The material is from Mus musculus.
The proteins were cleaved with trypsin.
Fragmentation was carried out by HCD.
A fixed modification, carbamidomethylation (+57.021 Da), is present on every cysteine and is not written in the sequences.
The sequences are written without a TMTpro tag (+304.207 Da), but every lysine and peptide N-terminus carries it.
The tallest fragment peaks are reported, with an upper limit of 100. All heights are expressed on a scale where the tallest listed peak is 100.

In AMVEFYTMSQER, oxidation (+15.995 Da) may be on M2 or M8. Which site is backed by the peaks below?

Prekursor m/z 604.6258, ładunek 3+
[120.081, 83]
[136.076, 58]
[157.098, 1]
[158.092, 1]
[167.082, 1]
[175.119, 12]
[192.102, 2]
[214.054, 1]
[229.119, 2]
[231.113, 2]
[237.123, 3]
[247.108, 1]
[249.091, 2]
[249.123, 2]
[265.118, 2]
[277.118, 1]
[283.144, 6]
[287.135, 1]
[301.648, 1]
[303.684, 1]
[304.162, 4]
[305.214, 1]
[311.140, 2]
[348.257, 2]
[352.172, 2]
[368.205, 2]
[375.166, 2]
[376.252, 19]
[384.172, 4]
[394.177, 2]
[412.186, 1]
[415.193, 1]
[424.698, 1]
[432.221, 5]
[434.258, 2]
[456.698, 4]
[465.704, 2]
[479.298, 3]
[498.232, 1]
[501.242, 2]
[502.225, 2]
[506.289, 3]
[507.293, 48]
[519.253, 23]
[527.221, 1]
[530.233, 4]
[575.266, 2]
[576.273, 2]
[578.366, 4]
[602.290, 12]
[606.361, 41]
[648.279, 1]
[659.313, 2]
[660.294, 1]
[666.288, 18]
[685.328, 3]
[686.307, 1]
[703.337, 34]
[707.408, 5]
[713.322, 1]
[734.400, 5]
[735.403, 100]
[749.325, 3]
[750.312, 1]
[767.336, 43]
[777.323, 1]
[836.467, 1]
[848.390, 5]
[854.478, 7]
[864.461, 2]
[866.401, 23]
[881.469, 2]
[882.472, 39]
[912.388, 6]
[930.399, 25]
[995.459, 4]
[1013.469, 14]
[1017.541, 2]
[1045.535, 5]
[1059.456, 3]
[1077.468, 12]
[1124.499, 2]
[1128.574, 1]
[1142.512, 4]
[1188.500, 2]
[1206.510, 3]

The modification lies on M8, hence AMVEFYTM(ox)SQER. Ion evidence (b2 at 507.293, b4 at 735.403 and y6 at 767.336) fits M8, not M2.

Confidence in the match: 99%
Ion assignments: 120.081 is immonium F, 136.076 is immonium Y, 158.092 is y1-NH3, 175.119 is y1, 229.119 is int(VE), 237.123 is int(YT-CO), 247.108 is int(YT-H2O), 249.091 is int(TM(ox)), 249.123 is int(EF-CO), 265.118 is int(YT), 277.118 is int(EF), 283.144 is int(FY-CO), 287.135 is y2-NH3, 304.162 is y2, 305.214 is whole tag, 311.140 is int(FY), 348.257 is a1, 352.172 is y6-CH4SO++, 375.166 is y6-H2O++, 376.252 is b1, 384.172 is y6++, 394.177 is int(FYT-H2O), 412.186 is int(FYT), 415.193 is y3-NH3, 432.221 is y3, 456.698 is y7-H2O++, 465.704 is y7++, 479.298 is a2, 501.242 is y4-H2O, 502.225 is y4-NH3, 507.293 is b2, 519.253 is y4, 530.233 is y8-H2O++, 578.366 is a3, 602.290 is y5-CH4SO, 606.361 is b3, 648.279 is y5-H2O, 666.288 is y5, 703.337 is y6-CH4SO, 707.408 is a4, 735.403 is b4, 749.325 is y6-H2O, 750.312 is y6-NH3, 767.336 is y6, 854.478 is a5, 864.461 is b5-H2O, 866.401 is y7-CH4SO, 882.472 is b5, 912.388 is y7-H2O, 930.399 is y7, 1013.469 is y8-CH4SO, 1017.541 is a6, 1045.535 is b6, 1059.456 is y8-H2O, 1077.468 is y8, 1128.574 is b7-H2O, 1142.512 is y9-CH4SO, 1188.500 is y9-H2O, 1206.510 is y9